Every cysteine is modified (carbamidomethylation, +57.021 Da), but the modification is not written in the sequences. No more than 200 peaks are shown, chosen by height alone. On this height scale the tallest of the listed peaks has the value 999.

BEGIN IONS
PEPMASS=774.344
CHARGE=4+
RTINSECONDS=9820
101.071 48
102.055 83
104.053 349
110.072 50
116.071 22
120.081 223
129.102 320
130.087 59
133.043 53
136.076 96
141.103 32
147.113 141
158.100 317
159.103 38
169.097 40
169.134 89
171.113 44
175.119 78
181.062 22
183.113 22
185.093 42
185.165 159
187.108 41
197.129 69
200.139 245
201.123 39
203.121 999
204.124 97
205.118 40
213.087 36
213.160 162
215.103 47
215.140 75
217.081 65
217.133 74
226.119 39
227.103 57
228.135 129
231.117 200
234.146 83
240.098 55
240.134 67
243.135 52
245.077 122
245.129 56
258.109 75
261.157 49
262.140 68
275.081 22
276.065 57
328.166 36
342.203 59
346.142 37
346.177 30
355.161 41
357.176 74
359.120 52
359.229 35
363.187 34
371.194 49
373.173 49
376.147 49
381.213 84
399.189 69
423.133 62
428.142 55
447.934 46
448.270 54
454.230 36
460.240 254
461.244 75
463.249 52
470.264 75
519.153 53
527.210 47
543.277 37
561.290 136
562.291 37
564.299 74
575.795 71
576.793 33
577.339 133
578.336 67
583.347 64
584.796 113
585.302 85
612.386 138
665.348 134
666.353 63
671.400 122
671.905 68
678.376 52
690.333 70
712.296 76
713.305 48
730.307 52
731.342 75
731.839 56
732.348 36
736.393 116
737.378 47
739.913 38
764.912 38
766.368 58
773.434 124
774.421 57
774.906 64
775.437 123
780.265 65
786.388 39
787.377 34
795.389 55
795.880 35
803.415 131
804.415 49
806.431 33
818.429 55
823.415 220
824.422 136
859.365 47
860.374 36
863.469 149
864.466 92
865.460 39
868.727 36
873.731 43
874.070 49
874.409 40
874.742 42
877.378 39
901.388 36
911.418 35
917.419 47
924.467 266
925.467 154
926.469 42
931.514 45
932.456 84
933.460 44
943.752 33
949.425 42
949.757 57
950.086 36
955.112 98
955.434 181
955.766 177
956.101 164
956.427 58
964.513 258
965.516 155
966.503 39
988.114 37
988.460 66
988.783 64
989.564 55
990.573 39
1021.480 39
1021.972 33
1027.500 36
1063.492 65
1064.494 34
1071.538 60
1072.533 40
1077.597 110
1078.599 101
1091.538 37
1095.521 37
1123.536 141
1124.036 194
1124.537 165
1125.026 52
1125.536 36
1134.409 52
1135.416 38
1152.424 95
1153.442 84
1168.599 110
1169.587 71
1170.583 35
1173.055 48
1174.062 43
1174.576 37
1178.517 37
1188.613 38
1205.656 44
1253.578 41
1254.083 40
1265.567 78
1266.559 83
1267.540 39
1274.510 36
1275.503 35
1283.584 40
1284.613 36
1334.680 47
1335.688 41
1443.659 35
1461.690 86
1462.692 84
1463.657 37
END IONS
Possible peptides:
1. MVDEN(deam)CVGFDHTVKPVSDMELETPTDK, probability 0.80
2. MVDENCVGFDHTVKPVSDMELETPTDK picked at isotope +1, probability 0.10
The extra dalton could be deamidation or an isotope peak.
Protein match: Multifunctional protein CAD (CAD, P27708) | Location: 782-808 | Species: Homo sapiens
Fragment ions (first sequence): 147.113 -> y1+, 262.140 -> y2+, 363.187 -> y3+, 460.240 -> y4+, 561.290 -> y5+, 690.333 -> y6+, 803.415 -> y7+, 932.456 -> y8+, 1063.492 -> y9+, 1178.517 -> y10+, 1265.567 -> y11+, 1461.690 -> y13+, 731.342 -> y13++, 795.389 -> y14++, 1021.480 -> y18++, 1123.536 -> y20++, 1173.055 -> y21++, 955.434 -> y25+++, 988.460 -> y26+++, 231.117 -> b2+, 346.142 -> b3+, 1267.540 -> b22++, 129.102 -> y1-H2O+, 130.087 -> y1-NH3+, 543.277 -> y5-H2O+, 786.388 -> y7-NH3+, 1443.659 -> y13-H2O+, 203.121 -> a2+, 399.189 -> internal PVSD, 102.055 -> Imm-E, 104.053 -> Imm-M, 110.072 -> Imm-H, 120.081 -> Imm-F, 133.043 -> Imm-C(cam), 204.124 -> a2+ iso1, 461.244 -> y4+ iso1, 562.291 -> y5+ iso1, 731.839 -> y13++ iso1, 804.415 -> y7+ iso1, 933.460 -> y8+ iso1, 955.766 -> y25+++ iso1, 956.101 -> y25+++ iso2, 956.427 -> y25+++ iso3, 1064.494 -> y9+ iso1, 1124.036 -> y20++ iso1, 1124.537 -> y20++ iso2, 1462.692 -> y13+ iso1

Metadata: Sample species: Homo sapiens. Sample details: material: cell line; strain: A2780CP70. Enzyme used for proteolysis: trypsin. Fragmented using HCD.